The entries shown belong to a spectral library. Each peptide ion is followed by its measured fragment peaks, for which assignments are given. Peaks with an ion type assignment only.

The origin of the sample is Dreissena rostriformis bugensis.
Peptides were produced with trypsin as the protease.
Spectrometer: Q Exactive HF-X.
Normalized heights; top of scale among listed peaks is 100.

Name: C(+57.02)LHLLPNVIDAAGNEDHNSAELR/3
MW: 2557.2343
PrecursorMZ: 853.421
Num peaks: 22
110.072 59 imm H
175.119 42 y1
212.103 40 PN internal
251.150 34 LH internal
288.203 42 y2
311.172 43 PNV internal
411.180 100 b3
424.255 23 LPNV internal
474.260 27 b8^2
524.265 64 b4
539.284 22 PNVID internal
637.351 63 b5
689.361 28 y6
826.410 33 y7
848.440 27 b7
947.518 22 b8
961.449 68 y18^2
1017.987 24 y19^2
1018.482 34 y19^2 iso1
1070.492 28 y9
1241.547 46 y11
1498.642 29 y14
Conf.: firm, 99%

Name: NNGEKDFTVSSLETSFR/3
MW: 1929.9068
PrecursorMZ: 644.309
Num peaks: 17
120.081 85 imm F
173.129 27 TV-CO internal
175.121 30 y1
201.124 22 TV internal
229.093 21 b2
235.107 21 SF internal
263.104 25 DF internal
322.187 14 y2
409.220 18 y3
510.267 66 y4
639.311 100 y5
752.394 38 y6
839.426 46 y7
888.379 29 b8-H2O
906.392 25 b8
926.457 92 y8
1025.525 19 y9
Conf.: firm, 99%

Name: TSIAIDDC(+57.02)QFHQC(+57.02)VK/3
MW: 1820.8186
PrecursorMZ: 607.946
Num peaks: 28
110.071 20 imm H
120.081 22 imm F
129.102 100 y1-H2O
130.086 26 y1-NH3
147.113 58 y1
157.134 100 IA-CO internal
161.092 74 a2
171.077 20 b2-H2O
173.129 37 SI-CO internal
185.129 62 IA internal
189.087 80 b2
201.123 22 SI internal
284.159 57 b3-H2O
302.172 19 b3
406.213 35 y3
517.245 19 y4-NH3
534.273 37 y4
553.747 31 y8^2
611.258 33 y9^2
668.771 49 y10^2
671.328 58 y5
725.316 40 y11^2
760.835 37 y12^2
761.338 40 y12^2 iso1
818.398 41 y6
946.455 21 y7
987.412 21 b9-NH3
1336.544 38 y10
Conf.: firm, 99%